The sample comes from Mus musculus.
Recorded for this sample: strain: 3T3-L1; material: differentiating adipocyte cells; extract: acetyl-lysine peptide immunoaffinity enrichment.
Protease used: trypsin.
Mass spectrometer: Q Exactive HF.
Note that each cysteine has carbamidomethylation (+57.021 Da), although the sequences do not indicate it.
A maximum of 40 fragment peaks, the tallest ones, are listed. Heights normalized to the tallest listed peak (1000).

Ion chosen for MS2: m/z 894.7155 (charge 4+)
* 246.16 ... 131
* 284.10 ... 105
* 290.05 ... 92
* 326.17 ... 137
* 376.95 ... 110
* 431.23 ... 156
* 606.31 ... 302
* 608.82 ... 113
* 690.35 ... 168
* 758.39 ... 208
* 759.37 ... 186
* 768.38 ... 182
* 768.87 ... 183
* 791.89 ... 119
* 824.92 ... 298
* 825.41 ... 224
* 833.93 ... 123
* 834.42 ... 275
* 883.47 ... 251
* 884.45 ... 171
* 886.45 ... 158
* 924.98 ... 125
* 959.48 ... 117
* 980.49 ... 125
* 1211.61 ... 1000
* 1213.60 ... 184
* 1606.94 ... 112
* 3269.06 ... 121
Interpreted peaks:
ion	m/z
y2 +AR	246.16
y4 +GQ	431.23
y7 +QQA	758.39
y8 +Q	886.45
y11 +PEV	1211.61
y11^2	606.31
b11^2	608.82
b12^2 +Y	690.35
b15^2 +SSL	833.93
b16^2 +V	883.47
b14-H2O^2	768.38
b14-NH3^2	768.87
b15-H2O^2	824.92
b15-NH3^2	825.41
b17-H2O^2	924.98
Possible sequences:
#1 LCTLAHQLHAAYSSLVTSLQGLPEVQQQAGQAR (probable)
Modified residues: only the fixed ones
Calculated mass: 3574.8314 Da
Cleavages seen: 9 of 32
Source protein: Perilipin-4 (Plin4, O88492)
Observed mass: 3574.833 Da
Residues the ladder does not order: L1-A11, S13-L15, T17-L22, P23-V25, Q27-A29, G30-Q31, A32-R33